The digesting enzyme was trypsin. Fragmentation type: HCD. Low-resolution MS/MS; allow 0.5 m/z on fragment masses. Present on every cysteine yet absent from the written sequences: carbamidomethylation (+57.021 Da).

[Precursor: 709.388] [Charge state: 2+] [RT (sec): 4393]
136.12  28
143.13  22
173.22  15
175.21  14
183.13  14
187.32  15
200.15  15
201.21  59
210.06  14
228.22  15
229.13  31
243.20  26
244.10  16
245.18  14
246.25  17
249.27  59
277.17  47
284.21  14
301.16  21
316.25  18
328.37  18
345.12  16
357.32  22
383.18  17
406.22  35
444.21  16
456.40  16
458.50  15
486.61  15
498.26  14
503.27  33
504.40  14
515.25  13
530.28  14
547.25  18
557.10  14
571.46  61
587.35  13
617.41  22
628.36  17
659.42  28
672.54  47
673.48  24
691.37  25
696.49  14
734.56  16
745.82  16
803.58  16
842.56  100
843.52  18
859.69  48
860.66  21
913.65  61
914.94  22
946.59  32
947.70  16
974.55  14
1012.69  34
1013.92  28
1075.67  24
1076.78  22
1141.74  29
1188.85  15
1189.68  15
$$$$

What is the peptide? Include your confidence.
LYEVAGLTPEVAR (prob. 0.99)

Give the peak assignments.
136.12 Imm-Y
175.21 y1
228.22 y2-H2O
246.25 y2
249.27 a2
277.17 b2
406.22 b3
456.40 y4-H2O
571.46 y5
672.54 y6
673.48 y6 13C
842.56 y8
843.52 y8 13C
913.65 y9
1012.69 y10
1141.74 y11

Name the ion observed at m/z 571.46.
It is y5 at m/z 571.46: the last 5 residues (PEVAR), charge 1+.

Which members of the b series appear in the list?
b2 and b3.

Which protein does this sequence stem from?
Ribonuclease Y (rny, Q9RRM6), residues 196 to 208.